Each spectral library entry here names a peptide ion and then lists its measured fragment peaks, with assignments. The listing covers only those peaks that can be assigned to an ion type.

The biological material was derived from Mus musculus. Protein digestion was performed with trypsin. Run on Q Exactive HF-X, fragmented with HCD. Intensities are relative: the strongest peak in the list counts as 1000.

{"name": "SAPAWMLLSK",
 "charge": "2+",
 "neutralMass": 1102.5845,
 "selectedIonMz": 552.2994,
 "m_z": [84.081,86.097,131.082,234.145,347.229,355.175,460.313,473.265,591.354,599.300,712.385,777.431,848.471,945.527],
 "ab": [115,1000,230,95,42,54,51,172,57,38,18,154,113,54],
 "annotation": ["Imm-K-NH3","Imm-L/I","a2","y2","y3","int. PAW","y4","y8²⁺","y5","int. PAWML","int. PAWMLL","y6","y7","y8"]}
Assignment confidence: 99%

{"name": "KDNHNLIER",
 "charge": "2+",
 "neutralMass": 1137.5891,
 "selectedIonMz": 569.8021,
 "m_z": [84.045,84.081,86.097,87.056,102.056,110.072,175.119,226.119,239.114,304.163,341.144,391.220,448.242,495.235,497.245,561.289,644.374,781.434,878.454,895.473,947.461,1010.505],
 "ab": [180,1000,785,109,358,707,907,203,132,73,95,76,123,119,140,490,283,135,141,186,83,229],
 "annotation": ["Imm-E-H2O","Imm-K-NH3","Imm-L/I","Imm-N","Imm-E","Imm-H","y1","b2-H2O","b4-H2O²⁺","y2","b3-NH3","y6²⁺","y7²⁺","b4","y8-NH3²⁺","p-NH3²⁺","y5","y6","y7-NH3","y7","b8-NH3","y8"]}
Assignment confidence: 99%